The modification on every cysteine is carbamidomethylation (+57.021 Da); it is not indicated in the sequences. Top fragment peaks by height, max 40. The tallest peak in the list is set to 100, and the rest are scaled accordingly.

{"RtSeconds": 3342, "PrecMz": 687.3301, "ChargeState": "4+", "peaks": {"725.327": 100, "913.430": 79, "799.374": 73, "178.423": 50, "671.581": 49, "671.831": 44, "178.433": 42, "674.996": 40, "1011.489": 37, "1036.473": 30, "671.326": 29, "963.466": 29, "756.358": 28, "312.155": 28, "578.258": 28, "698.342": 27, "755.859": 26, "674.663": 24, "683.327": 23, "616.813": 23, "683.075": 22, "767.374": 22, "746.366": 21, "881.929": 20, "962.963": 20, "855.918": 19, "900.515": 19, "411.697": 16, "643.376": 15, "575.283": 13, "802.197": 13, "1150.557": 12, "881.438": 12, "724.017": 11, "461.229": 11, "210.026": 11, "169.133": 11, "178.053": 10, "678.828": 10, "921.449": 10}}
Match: KM(ox)TSNFPVDLSDYPKSLHM(ox)YANR
Estimated confidence: 90%
Modifications: oxidation on M2 and oxidation on M19
Explained intensity: 77%
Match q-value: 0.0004
Organism: Homo sapiens
Neutral mass: 2745.291 Da
Order taken from the database: K1-N5, P14-R23
Peaks accounted for: {"internal PVD": 312.155, "b7^2+": 411.697, "b8^2+": 461.229, "b10^2+": 575.283, "b5": 578.258, "y10^2+": 616.813, "parent-CH4SO^4+": 671.326, "parent-CH4SO^4+ M+1": 671.581, "parent-CH4SO^4+ M+2": 671.831, "y17^3+": 674.663, "y17^3+ M+1": 674.996, "parent-NH3^4+": 683.075, "parent-NH3^4+ M+1": 683.327, "y11^2+": 698.342, "b6": 725.327, "y12^2+": 755.859, "y12^2+ M+1": 756.358, "y13-CH4SO^2+": 767.374, "y13^2+": 799.374, "y14^2+": 855.918, "y15^2+": 913.430, "b8": 921.449, "y16^2+": 962.963, "y16^2+ M+1": 963.466, "y17^2+": 1011.489, "b9": 1036.473}

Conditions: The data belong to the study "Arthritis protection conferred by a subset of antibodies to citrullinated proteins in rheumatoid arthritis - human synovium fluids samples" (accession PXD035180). This sample is of Homo sapiens origin. Synovial fluid from rheumatoid arthritis patients was subjected to immunoprecipitation with monoclonal anti-citrullinated protein antibodies (E4, L2, and the non-citrulline-binding mutant E4m) to identify captured proteins. The proteins had been digested by trypsin. Precursors were fragmented using HCD; instrument: Orbitrap Fusion Lumos.